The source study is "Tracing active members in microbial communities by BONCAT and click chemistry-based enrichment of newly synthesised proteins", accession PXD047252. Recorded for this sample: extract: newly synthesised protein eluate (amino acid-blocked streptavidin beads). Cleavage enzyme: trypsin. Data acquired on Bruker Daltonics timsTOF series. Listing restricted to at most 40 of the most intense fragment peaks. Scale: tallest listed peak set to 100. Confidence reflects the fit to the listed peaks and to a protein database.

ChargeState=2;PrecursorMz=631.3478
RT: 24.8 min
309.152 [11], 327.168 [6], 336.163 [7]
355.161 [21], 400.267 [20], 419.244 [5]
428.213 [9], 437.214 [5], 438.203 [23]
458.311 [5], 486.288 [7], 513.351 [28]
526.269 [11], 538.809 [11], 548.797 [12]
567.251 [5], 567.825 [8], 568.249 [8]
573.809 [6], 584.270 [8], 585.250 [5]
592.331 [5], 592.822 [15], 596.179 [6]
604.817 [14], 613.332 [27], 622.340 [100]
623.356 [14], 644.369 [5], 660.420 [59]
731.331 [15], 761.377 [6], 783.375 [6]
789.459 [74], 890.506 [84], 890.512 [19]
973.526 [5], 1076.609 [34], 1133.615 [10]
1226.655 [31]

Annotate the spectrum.
- 400.267: y3
- 513.351: y4
- 660.420: y5
- 789.459: y6
- 890.512: y7
- 1076.609: y9
- 538.809: y9^2+
- 486.288: y8-H2O^2+
- 355.161: b4-NH3
- 584.270: b6-H2O
- 585.250: b6-NH3
- 731.331: b7-H2O
- 622.340: prec-H2O^2+

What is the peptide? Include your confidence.
* QGSVTEFLKPR (confidence 99%)

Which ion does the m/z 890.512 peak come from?
m/z 890.512 = y7; the last 7 residues (TEFLKPR), charge 1+.